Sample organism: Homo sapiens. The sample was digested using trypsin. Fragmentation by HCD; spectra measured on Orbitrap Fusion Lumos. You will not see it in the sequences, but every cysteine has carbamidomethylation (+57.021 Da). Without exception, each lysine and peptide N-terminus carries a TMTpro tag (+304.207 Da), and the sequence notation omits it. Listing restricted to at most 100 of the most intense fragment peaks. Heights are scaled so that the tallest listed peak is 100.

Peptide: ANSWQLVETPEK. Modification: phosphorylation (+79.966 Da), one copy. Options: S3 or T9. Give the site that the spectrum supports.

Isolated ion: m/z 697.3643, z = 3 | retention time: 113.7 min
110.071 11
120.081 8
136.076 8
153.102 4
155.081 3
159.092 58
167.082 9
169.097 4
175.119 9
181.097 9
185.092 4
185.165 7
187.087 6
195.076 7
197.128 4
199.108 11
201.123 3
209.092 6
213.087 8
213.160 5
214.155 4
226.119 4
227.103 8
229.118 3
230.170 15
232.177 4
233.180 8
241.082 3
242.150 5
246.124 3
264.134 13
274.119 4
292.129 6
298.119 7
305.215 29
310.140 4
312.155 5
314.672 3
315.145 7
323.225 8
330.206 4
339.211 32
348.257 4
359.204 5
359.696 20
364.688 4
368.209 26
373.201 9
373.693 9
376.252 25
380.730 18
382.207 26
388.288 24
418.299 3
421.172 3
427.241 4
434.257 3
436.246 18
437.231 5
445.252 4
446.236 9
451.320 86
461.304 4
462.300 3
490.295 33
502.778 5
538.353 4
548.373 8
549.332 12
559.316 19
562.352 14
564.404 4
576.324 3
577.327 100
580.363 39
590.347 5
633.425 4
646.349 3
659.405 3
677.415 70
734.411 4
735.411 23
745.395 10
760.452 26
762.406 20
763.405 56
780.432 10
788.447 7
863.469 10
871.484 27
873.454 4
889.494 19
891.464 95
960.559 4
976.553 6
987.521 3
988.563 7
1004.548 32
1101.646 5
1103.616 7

The modification sits at T9, so the peptide is ANSWQLVET[+79.9663]PEK. The site that agrees with b3 at 577.327, b4 at 763.405 and b5 at 891.464 is T9 and not S3.

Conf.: very high
Identified fragments:
| m/z | ion |
|---|---|
| 159.092 | imm W |
| 185.165 | internal LV-CO |
| 199.108 | internal PE-CO |
| 201.123 | internal VE-CO |
| 209.092 | internal PE-H2O |
| 213.160 | internal LV |
| 214.155 | internal QL-CO |
| 227.103 | internal PE |
| 229.118 | internal VE |
| 242.150 | internal QL |
| 246.124 | internal SW-CO |
| 274.119 | internal SW |
| 305.215 | cleaved tag |
| 315.145 | internal WQ |
| 330.206 | y3-H2O++ |
| 339.211 | y3++ |
| 348.257 | a1 |
| 376.252 | b1 |
| 380.730 | y4-H3PO4++ |
| 445.252 | y5-H3PO4++ |
| 451.320 | y1 |
| 462.300 | a2 |
| 490.295 | b2 |
| 549.332 | a3 |
| 559.316 | b3-H2O |
| 562.352 | y2-H2O |
| 577.327 | b3 |
| 580.363 | y2 |
| 659.405 | y3-H2O |
| 677.415 | y3 |
| 735.411 | a4 |
| 745.395 | b4-H2O |
| 760.452 | y4-H3PO4 |
| 763.405 | b4 |
| 863.469 | a5 |
| 873.454 | b5-H2O |
| 889.494 | y5-H3PO4 |
| 891.464 | b5 |
| 976.553 | a6 |
| 987.521 | b6-NH3 |
| 988.563 | y6-H3PO4 |
| 1004.548 | b6 |
| 1101.646 | y7-H3PO4 |
| 1103.616 | b7 |